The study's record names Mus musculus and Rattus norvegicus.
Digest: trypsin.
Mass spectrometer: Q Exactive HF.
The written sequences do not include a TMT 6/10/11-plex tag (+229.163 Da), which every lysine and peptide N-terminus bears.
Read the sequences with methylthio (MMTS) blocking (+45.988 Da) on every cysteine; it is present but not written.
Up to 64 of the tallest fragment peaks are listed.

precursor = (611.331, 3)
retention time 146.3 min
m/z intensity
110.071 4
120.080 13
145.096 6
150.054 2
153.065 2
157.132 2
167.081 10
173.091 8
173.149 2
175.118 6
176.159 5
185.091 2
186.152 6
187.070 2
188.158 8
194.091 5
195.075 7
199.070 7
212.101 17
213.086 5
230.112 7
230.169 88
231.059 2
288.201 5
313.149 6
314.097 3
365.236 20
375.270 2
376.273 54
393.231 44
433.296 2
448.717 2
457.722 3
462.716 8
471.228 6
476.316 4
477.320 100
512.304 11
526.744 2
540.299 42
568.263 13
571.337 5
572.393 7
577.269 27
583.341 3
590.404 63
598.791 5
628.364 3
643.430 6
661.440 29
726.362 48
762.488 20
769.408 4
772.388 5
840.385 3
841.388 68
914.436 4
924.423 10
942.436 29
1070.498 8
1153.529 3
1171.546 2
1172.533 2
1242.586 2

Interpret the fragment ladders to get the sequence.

Precursor (3+) at m/z 611.331: neutral mass 1830.971 Da.

For the y series, read from the C-terminus and start from water plus a proton (19.018):
y1 376.273: +357.255 = K(+229.16)
y2 477.320: +101.047 = T
y3 590.404: +113.084 = L/I
y4 661.440: +71.036 = A
y5 762.488: +101.048 = T
From the last y ion to the whole peptide (MH+): 1069.49 = unidentified residues

b fragments, read from the N-terminus, starting with one proton (1.007):
b1 393.231: +392.224 = Y with the terminal +229.16
b2 540.299: +147.068 = F
b 726.362: +186.063 = a gap that may be W, or A + D, or E + G (this step gives no order)
b 841.388: +115.026 = D
b 942.436: +101.048 = T
b 1070.498: +128.062 = Q
b 1171.546: +101.048 = T
b 1242.586: +71.040 = A
Step from the last b ion to MH+ less water: 571.38 = unidentified residues

Reading, N- to C-terminus: YF[gap 186.063]DTQTALTK (unresolved stretches are given as masses). L is written for L/I.

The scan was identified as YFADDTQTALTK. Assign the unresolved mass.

AD accounts for the 186.063 gap (calc. 186.064).
Peptide mass: 1830.977 Da (calculated).

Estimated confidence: almost certain
Fragment annotation: y2 (477.320) | cleaved tag (230.169) | b5 (841.388) | y3 (590.404) | y1 (376.273) | b4 (726.362) | b1 (393.231) | b2 (540.299) | b6 (942.436) | y4 (661.440) | a1 (365.236) | y5 (762.488) | internal TQ-18 (212.101) | Imm-F (120.080) | a2 (512.304) | b6-18 (924.423) | b7 (1070.498) | internal TA (173.091) | y3-18 (572.393) | internal TQ (230.112) | y4-18 (643.430) | internal TA-28 (145.096) | a6 (914.436) | a3 (583.341) | b8-18 (1153.529) | internal AD (187.070) | b9 (1242.586) | b8 (1171.546) | internal DD (231.059)